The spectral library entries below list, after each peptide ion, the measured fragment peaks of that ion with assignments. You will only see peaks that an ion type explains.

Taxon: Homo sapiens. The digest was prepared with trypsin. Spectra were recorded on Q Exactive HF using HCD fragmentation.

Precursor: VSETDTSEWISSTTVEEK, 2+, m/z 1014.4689
147.113 9 y1
159.092 4 imm. W
159.113 7 a2
169.097 11 b2-H2O
171.076 4 int(TS-H2O)
187.108 8 b2
189.087 4 int(TS)
199.071 10 int(SE-H2O)
217.082 21 int(SE)
258.143 5 y2-H2O
276.155 11 y2
298.142 16 b3-H2O
300.119 16 int(SET-H2O)
318.130 22 int(SET)
346.124 7 int(ETD)
387.191 23 y3-H2O
399.188 8 b4-H2O
405.200 23 y3
417.197 8 b4
433.156 14 int(SETD)
474.232 4 int(WISS)
504.275 13 y4
514.217 4 b5-H2O
532.224 10 b5
605.316 18 y5
615.261 11 b6-H2O
633.272 4 b6
702.290 9 b7-H2O
706.359 14 y6
793.394 29 y7
831.336 4 b8-H2O
849.344 4 b8
880.426 100 y8
993.510 52 y9
1017.417 4 b9-H2O
1035.420 8 b9
1148.502 4 b10
1179.589 65 y10
1290.610 4 y11-H2O
1308.639 27 y11
1395.668 35 y12
1496.707 21 y13
1611.752 15 y14
1712.779 10 y15
Confidence: 99%